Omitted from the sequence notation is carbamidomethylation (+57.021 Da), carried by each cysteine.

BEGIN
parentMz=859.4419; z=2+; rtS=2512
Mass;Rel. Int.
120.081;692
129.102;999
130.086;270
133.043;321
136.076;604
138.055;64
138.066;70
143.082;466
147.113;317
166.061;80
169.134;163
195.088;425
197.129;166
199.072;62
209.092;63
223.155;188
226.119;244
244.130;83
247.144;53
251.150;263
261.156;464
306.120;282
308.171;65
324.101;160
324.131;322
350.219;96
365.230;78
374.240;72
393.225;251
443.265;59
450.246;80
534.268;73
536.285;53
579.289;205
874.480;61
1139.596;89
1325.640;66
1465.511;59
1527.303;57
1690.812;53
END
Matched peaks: 147.113 = y1 +K; 261.156 = y2 +N; 374.240 = y3 +L; 534.268 = y4 +C; 1139.596 = y9; 143.082 = b1 +(carb)-V; 393.225 = b3 +LH; 450.246 = b4 +G; 579.289 = b5 +E; 874.480 = b8 +PVV; 129.102 = y1-H2O; 130.086 = y1-NH3; 244.130 = y2-NH3; 365.230 = a3; 169.134 = int(PV-CO); 195.088 = int(HG); 197.129 = int(PV); 223.155 = int(LH-CO); 247.144 = int(VF); 251.150 = int(LH); 306.120 = int(HGE-H2O); 308.171 = int(LHG); 324.101 = int(YC); 324.131 = int(HGE); 443.265 = int(PVVF); 120.081 = imm. F; 133.043 = imm. C(cam); 136.076 = imm. Y
Peptide call: (carb)-VLHGEPVVFYCLNK
Conf.: fairly high
Modifications: carbamylation on the N-terminus
Molecular formula: C79H120N20O21S
Monoisotopic mass: 1716.8658 Da
Backbone bonds with an ion: 9 of 13
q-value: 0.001
Precursor neutral mass: 1716.869 Da
Order not fixed by the main ion series: L2-H3, P6-V8, F9-Y10

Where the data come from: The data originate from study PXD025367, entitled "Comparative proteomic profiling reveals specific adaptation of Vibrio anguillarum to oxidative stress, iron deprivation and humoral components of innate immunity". Digested with trypsin. The instrument in this experiment was Q Exactive; ions were fragmented by HCD.